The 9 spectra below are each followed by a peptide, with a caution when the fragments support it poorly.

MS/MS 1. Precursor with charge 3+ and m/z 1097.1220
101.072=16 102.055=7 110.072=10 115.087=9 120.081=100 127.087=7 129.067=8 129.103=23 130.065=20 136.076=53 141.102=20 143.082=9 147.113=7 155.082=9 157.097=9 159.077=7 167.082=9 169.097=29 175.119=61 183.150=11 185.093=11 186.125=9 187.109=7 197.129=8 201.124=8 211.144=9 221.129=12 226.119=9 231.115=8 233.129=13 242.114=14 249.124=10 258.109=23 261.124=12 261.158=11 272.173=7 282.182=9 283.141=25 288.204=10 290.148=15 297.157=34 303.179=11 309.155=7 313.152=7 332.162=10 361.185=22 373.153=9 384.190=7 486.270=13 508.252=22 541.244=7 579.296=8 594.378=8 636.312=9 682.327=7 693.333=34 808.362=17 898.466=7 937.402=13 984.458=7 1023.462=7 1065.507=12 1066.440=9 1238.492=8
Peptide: SPGMS[Phospho]VLQDSLFTFGAESDGDEEDGGAFADR as its M+2 isotope (40%); or SPGMSVLQDSLFTFGAES[Phospho]DGDEEDGGAFADR as its M+2 isotope (25%); or SPGMSVLQDS[Phospho]LFTFGAESDGDEEDGGAFADR as its M+2 isotope (20%); or SPGMSVLQDSLFT[Phospho]FGAESDGDEEDGGAFADR as its M+2 isotope (5%)
From protein: Nitrogen catabolic enzyme regulatory protein (nit-2, P19212); Organism: Neurospora crassa
Ions assigned, taking the likeliest candidate: immonium Q (101.072) | immonium E (102.055) | immonium F (120.081) | PG-CO internal (127.087) | GA internal (129.067) | PG internal (155.082) | a2 (157.097) | b2-H2O (167.082) | y1 (175.119) | b2 (185.093) | SL internal (201.124) | FT-CO internal (221.129) | FT-H2O internal (231.115) | b3 (242.114) | FT internal (249.124) | GAE internal (258.109) | LF internal (261.158) | y2 (290.148) | y3 (361.185) | b4 (373.153) | y4 (508.252) | b6-H3PO4 (541.244) | y5 (579.296) | y6 (636.312) | y7 (693.333) | y8 (808.362) | y9 (937.402) | b10-H3PO4 (984.458) | y10 (1066.440) | y12 (1238.492)

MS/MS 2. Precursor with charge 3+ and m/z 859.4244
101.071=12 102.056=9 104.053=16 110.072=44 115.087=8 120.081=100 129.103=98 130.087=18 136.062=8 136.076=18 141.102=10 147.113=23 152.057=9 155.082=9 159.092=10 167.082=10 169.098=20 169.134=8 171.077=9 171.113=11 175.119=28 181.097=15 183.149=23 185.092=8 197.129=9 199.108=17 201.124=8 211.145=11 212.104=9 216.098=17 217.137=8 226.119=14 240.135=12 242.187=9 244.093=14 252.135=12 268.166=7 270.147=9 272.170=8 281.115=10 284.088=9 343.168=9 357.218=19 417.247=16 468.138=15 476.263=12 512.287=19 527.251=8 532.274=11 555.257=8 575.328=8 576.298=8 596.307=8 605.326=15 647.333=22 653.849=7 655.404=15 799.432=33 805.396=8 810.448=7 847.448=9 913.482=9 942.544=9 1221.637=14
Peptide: KLN[Deamidated]S[Phospho]QTIGVMITASHNPAVDNGVK as its M+1 isotope (65%); or KLNSQTIGVMITAS[Phospho]HNPAVDNGVK as its M+2 isotope (5%)
Ions assigned, taking the likeliest candidate: immonium Q (101.071) | immonium M (104.053) | immonium H (110.072) | y1-H2O (129.103) | y1-NH3 (130.087) | y1 (147.113) | b2 (242.187) | b3 (357.218) | y4 (417.247) | y5 (532.274) | y8 (799.432) | y9 (913.482)

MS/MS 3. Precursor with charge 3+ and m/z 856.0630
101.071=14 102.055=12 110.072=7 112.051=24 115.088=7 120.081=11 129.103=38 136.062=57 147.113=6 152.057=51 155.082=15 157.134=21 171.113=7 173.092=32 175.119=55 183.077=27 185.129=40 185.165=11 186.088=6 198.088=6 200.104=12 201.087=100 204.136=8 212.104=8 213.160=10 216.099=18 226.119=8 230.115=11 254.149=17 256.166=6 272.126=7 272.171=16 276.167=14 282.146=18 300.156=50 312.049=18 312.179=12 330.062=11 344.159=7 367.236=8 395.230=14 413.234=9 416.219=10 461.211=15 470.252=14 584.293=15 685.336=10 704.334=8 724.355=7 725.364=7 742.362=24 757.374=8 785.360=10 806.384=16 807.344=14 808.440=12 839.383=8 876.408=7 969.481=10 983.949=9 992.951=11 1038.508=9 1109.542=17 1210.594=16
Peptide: EAVLANTQAGSSQTAS[Phospho]LNGTNGTHR as its M+1 isotope (98%)
Calculated mass: 2564.1616 Da; Bonds covered: 10 of 24; From protein: Protein efr-3 (efr-3, Q7SHX8); Organism: Neurospora crassa; Order taken from the database: E1-A2, A5-S16, L17-N18, G22-T23
Ions assigned: immonium Q (101.071) | a1 (102.055) | immonium H (110.072) | LA-CO internal (157.134) | AV internal (171.113) | a2 (173.092) | y1 (175.119) | b2-H2O (183.077) | LA internal (185.129) | VL-CO internal (185.165) | AN internal (186.088) | NT-H2O internal (198.088) | QA internal (200.104) | b2 (201.087) | TQ-H2O internal (212.104) | VL internal (213.160) | NT internal (216.099) | TQ internal (230.115) | b3-H2O (282.146) | b3 (300.156) | y2 (312.179) | NTQ internal (344.159) | b4-H2O (395.230) | b4 (413.234) | y4 (470.252) | y5 (584.293) | y6 (685.336) | y7-H2O (724.355) | y7-H2O isotope (725.364) | y7 (742.362) | y16-H3PO4++ (785.360) | y8-NH3 (839.383) | y9 (969.481) | y10-H3PO4 (1038.508) | y11-H3PO4 (1109.542) | y12-H3PO4 (1210.594)

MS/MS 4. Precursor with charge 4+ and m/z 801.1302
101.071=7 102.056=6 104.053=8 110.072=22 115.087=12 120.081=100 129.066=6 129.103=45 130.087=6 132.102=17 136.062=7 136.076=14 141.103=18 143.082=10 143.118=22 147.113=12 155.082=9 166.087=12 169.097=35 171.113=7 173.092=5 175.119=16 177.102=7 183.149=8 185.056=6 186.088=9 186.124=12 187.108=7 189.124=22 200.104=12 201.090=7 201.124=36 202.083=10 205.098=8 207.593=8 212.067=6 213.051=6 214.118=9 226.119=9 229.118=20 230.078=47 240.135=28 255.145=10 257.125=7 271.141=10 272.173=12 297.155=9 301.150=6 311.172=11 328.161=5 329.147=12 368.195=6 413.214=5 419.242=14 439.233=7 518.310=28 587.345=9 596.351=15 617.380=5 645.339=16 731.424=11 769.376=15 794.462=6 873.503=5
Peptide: DNVFGS[Phospho]QGNHNGLAGNHTLAATAAANVVFPR as its M+1 isotope (25%); or DNVFGSQGNHNGLAGNHTLAAT[Phospho]AAANVVFPR as its M+1 isotope (25%); or DNVFGSQGNHNGLAGNHT[Phospho]LAATAAANVVFPR as its M+1 isotope (20%); or DNVFGS[Phospho]QGNHN[Deamidated]GLAGNHTLAATAAANVVFPR (15%)
From protein: HbrB-like protein (NCU01542, Q7RWZ2); Organism: Neurospora crassa
Ions assigned, taking the likeliest candidate: immonium Q (101.071) | immonium H (110.072) | immonium F (120.081) | y1 (175.119) | a2 (202.083) | b2-H2O (212.067) | b2-NH3 (213.051) | AAA internal (214.118) | b2 (230.078) | y2-NH3 (255.145) | AAN internal (257.125) | y2 (272.173) | a3 (301.150) | AAAN internal (328.161) | b3 (329.147) | y3 (419.242) | y4 (518.310) | y5 (617.380) | y6 (731.424) | y8 (873.503)

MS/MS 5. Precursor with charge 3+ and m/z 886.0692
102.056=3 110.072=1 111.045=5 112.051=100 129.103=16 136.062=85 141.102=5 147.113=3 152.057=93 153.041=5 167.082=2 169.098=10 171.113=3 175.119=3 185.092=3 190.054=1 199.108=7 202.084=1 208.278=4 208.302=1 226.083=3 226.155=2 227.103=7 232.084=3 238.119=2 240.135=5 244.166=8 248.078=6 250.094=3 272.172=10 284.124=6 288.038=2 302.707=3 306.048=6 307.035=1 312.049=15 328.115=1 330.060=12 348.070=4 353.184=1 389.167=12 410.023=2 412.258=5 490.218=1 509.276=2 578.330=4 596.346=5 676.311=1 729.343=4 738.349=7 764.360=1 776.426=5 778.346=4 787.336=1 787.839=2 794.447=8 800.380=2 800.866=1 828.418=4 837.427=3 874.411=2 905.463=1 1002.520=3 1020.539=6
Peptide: ESEKPASAPTNGAS[Phospho]NNPEPTPSPAPK as its M+1 isotope (40%); or ESEKPASAPTNGASNNPEPTPS[Phospho]PAPK as its M+1 isotope (20%); or ESEKPASAPTNGASNNPEPT[Phospho]PSPAPK as its M+1 isotope (15%); or ESEKPASAPT[Phospho]NGASNNPEPTPSPAPK as its M+1 isotope (10%)
From protein: Ser/Thr protein phosphatase (NCU09861, V5IL20); Organism: Neurospora crassa
Ions assigned, taking the likeliest candidate: a1 (102.056) | y1-H2O (129.103) | y1 (147.113) | y2-H2O (226.155) | y2 (244.166) | b3-H2O (328.115) | y4 (412.258) | y6-H2O (578.330) | y6 (596.346) | b7 (729.343) | y8-H2O (776.426) | y8 (794.447) | b8 (800.380) | y10-H2O (1002.520) | y10 (1020.539)

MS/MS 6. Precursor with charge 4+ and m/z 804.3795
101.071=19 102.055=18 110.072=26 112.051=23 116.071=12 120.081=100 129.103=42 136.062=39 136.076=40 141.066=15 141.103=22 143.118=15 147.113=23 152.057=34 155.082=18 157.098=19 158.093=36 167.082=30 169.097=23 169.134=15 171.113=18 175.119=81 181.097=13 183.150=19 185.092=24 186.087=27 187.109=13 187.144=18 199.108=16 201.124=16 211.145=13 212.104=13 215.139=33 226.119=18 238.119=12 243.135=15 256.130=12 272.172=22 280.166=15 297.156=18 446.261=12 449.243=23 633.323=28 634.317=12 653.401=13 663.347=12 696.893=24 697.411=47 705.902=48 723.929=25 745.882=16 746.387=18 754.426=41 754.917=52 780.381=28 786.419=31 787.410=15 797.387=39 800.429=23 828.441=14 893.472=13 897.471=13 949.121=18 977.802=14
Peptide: TLSS[Phospho]PFDDDIPSIASPPPGTPGSPPTVNVDR as its M+1 isotope (25%); or TLSSPFDDDIPSIAS[Phospho]PPPGTPGSPPTVNVDR as its M+1 isotope (10%); or TLS[Phospho]SPFDDDIPSIASPPPGTPGSPPTVNVDR as its M+1 isotope (5%)
Ions assigned, taking the likeliest candidate: immonium F (120.081) | y1-NH3 (158.093) | y1 (175.119) | a2 (187.144) | b2 (215.139) | ASP-H2O internal (238.119) | ASP internal (256.130) | y8++ (449.243) | y15++ (745.882) | y15++ isotope (746.387) | y7 (800.429) | y8 (897.471)

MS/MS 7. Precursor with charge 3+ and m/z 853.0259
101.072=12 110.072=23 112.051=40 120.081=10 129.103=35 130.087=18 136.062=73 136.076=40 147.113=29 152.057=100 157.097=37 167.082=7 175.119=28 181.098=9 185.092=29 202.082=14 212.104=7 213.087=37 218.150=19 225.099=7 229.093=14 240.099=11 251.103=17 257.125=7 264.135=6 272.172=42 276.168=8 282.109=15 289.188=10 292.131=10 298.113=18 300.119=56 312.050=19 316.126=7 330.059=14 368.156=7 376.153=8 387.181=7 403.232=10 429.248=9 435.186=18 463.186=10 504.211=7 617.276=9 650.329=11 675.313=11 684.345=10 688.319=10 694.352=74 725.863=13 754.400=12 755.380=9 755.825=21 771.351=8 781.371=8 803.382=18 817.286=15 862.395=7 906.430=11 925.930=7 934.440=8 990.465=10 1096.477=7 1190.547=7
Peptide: SPDYQQQYESTRS[Phospho]PDYQNAAK as its M+1 isotope (65%); or SPDYQQQYES[Phospho]TRSPDYQNAAK as its M+1 isotope (20%); or SPDYQQQYEST[Phospho]RSPDYQNAAK as its M+1 isotope (10%)
From protein: Dim2-associated protein 1 (dap-1, V5IMT0); Organism: Neurospora crassa
Ions assigned, taking the likeliest candidate: immonium Q (101.072) | y1-H2O (129.103) | y1-NH3 (130.087) | immonium Y (136.076) | y1 (147.113) | a2 (157.097) | b2-H2O (167.082) | b2 (185.092) | y2 (218.150) | NAA internal (257.125) | b3-H2O (282.109) | y3 (289.188) | b3 (300.119) | PDY internal (376.153) | y4 (403.232) | a4 (435.186) | b4 (463.186) | PDYQ internal (504.211) | y6 (694.352) | y8 (906.430) | y16-H3PO4++ (934.440)

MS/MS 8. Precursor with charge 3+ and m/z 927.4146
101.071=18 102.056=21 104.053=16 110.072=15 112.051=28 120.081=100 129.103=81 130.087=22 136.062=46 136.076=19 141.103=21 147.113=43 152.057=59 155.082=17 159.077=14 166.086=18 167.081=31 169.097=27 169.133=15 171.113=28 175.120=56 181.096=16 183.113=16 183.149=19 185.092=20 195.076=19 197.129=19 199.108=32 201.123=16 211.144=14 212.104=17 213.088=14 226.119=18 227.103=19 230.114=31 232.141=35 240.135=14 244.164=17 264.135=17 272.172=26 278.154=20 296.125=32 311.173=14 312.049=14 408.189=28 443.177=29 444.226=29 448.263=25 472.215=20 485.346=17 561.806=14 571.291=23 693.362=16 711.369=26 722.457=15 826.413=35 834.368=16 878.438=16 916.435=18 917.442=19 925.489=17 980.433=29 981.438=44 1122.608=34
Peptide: LS[Phospho]PTTTQPTEDMTNGEAVSYQGLMK as its M+1 isotope (25%); or LSPTTTQPTEDMT[Phospho]NGEAVSYQGLMK as its M+1 isotope (20%); or LSPTTT[Phospho]QPTEDMTNGEAVSYQGLMK as its M+1 isotope (15%); or LSPTT[Phospho]TQPTEDMTNGEAVSYQGLMK as its M+1 isotope (10%)
Ions assigned, taking the likeliest candidate: immonium Q (101.071) | immonium E (102.056) | immonium M (104.053) | y1-H2O (129.103) | y1-NH3 (130.087) | immonium Y (136.076) | y1 (147.113) | b2-H3PO4 (183.113) | y2 (278.154) | y4 (448.263) | b7-H3PO4 (711.369) | y7 (826.413) | y8 (925.489)

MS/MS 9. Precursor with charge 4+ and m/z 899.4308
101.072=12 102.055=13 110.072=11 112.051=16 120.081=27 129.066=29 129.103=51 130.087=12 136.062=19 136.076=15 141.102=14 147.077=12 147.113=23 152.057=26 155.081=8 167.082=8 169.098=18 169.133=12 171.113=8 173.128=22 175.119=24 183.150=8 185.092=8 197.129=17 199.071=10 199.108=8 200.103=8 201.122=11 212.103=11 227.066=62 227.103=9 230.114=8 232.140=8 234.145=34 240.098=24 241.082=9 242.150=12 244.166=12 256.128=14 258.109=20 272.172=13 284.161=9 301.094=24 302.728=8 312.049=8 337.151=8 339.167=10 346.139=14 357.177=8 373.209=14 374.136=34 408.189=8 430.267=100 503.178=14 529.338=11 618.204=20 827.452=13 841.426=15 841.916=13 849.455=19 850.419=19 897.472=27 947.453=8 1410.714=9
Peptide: EQPASTITEGAAQTGTATDEKAEVKT[Phospho]PPTTQPEK as its M+2 isotope (10%); or EQPAST[Phospho]ITEGAAQTGTATDEKAEVKTPPTTQPEK as its M+2 isotope (10%); or EQPASTIT[Phospho]EGAAQTGTATDEKAEVKTPPTTQPEK as its M+2 isotope (10%); or EQPAS[Phospho]TITEGAAQTGTATDEKAEVKTPPTTQPEK as its M+2 isotope (10%)
Ions assigned, taking the likeliest candidate: immonium Q (101.072) | a1 (102.055) | y1-H2O (129.103) | y1-NH3 (130.087) | y1 (147.113) | a2 (230.114) | b2-H2O (240.098) | b2-NH3 (241.082) | b2 (258.109) | b3-H2O (337.151) | y3 (373.209) | b4-H2O (408.189) | y8 (897.472)

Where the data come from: Organism: Neurospora crassa. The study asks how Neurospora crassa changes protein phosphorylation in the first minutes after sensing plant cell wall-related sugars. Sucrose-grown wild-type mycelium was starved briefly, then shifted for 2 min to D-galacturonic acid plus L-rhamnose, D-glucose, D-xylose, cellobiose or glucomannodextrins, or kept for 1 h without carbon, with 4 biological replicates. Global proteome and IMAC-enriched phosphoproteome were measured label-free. Digestion: trypsin. Instrument for these spectra: Q Exactive.